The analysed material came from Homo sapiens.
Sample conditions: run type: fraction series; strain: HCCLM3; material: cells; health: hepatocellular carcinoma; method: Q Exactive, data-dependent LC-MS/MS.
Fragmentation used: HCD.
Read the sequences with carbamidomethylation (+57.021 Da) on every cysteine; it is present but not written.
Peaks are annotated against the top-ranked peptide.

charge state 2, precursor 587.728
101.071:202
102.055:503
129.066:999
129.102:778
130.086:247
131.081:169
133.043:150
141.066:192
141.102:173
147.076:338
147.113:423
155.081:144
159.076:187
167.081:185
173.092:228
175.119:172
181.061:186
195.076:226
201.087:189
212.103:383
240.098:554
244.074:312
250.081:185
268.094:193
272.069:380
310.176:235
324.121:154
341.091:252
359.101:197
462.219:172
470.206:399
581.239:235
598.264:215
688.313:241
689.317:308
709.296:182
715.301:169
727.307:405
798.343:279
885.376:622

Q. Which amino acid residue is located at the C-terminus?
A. It is lysine (K).

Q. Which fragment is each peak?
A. 101.071 [imm. Q] | 102.055 [a1] | 129.102 [y1-H2O] | 130.086 [y1-NH3] | 133.043 [imm. C(cam)] | 147.113 [y1] | 272.069 [b2-H2O] | 310.176 [y2] | 359.101 [b3-H2O] | 470.206 [y3] | 581.239 [y4-NH3] | 598.264 [y4] | 709.296 [y5-H2O] | 727.307 [y5] | 798.343 [y6] | 885.376 [y7]

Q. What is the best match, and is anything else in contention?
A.
#1 ECSAEQCYK	99%

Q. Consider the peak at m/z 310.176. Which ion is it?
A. m/z 310.176: y2, the last 2 residues (YK), charge 1+.

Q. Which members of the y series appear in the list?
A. y1, y2, y3, y4, y5, y6 and y7.